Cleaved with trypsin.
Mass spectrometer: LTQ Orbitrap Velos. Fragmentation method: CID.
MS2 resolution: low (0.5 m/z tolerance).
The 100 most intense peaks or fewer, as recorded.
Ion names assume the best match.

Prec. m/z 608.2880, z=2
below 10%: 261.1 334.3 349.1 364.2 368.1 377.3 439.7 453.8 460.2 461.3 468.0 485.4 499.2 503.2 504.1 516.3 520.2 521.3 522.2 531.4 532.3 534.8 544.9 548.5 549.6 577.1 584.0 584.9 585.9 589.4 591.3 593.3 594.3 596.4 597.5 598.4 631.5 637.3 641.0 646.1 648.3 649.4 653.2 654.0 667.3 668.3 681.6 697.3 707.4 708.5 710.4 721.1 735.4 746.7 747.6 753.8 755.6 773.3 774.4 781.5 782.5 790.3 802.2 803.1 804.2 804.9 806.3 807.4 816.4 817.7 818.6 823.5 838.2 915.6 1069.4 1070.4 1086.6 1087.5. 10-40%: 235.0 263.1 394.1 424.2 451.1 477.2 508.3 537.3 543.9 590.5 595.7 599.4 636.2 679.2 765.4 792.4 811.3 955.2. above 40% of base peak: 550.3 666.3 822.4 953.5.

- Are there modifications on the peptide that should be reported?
  No reportable modification.

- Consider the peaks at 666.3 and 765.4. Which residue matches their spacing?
  With a residue mass of 99.1, valine (V) matches the gap of 99.1.

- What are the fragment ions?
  [(261.1, "y2"), (424.2, "y3"), (537.3, "y4"), (666.3, "y5"), (765.4, "y6"), (822.4, "y7"), (953.5, "y8"), (477.2, "y8++"), (263.1, "b2"), (394.1, "b3"), (451.1, "b4"), (550.3, "b5"), (679.2, "b6"), (792.4, "b7"), (1069.4, "b9"), (520.2, "y4-NH3"), (648.3, "y5-H2O"), (235.0, "a2"), (522.2, "a5"), (599.4, "p-H2O++"), (667.3, "y5 M+1"), (823.5, "y7 M+1"), (1070.4, "b9 M+1")]

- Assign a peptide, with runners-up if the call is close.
  DFMGVELYNK
Match probability: 99%

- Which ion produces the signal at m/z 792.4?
  You are looking at b7 at m/z 792.4, which corresponds to the first 7 residues (DFMGVEL), charge 1+.